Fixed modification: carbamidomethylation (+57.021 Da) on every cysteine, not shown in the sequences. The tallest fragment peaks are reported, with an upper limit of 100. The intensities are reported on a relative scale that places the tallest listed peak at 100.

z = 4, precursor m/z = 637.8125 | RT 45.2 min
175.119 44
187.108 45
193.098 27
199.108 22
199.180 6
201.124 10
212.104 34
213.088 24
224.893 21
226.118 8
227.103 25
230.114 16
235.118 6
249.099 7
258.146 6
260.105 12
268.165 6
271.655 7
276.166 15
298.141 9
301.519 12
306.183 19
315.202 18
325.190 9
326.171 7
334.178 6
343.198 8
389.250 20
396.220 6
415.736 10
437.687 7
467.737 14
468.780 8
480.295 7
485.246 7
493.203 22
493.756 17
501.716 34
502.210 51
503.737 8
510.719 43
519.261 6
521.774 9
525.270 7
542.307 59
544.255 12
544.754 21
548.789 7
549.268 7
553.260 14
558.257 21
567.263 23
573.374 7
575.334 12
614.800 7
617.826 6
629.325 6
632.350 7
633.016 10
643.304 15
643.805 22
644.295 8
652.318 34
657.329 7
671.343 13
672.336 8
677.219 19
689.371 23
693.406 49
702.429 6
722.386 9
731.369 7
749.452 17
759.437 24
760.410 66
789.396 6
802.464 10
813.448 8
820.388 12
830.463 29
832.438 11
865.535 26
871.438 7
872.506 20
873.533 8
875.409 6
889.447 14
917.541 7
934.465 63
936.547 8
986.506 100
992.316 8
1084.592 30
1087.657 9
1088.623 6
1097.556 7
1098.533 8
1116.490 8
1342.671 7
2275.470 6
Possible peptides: {"QMAQHAHSEIIGMQPEANWITR": "99%"}
Modifications: none
Elemental formula: C109H170N34O33S2
Theoretical neutral mass: 2547.2111 Da
Precursor mass error: +3.8 ppm
Explained intensity: 38%
Neutral mass: 2547.221 Da
Marked peaks:
y8 986.506
y6 760.410
b9-NH3²⁺ 502.210
y1 175.119
b9²⁺ 510.719
b9-H2O²⁺ 501.716
b12²⁺ 652.318
b10²⁺ 567.263
y5 689.371
b12-NH3²⁺ 643.805
b10-H2O²⁺ 558.257
y3 389.250
y8²⁺ 493.756
b12-H2O²⁺ 643.304
y2 276.166
y7 889.447
y4 575.334
b2 260.105
PEA internal 298.141
b10-NH3 1116.490
y5-NH3 672.336
y7-H2O 871.438
b11-H2O²⁺ 614.800
y8-NH3²⁺ 485.246
b8-NH3²⁺ 437.687
y9-H2O²⁺ 548.789
y9-NH3²⁺ 549.268

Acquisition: Sampled organism(s): Streptomyces peucetius subsp. caesius. Cleaved with trypsin. Measured on Q Exactive HF (HCD).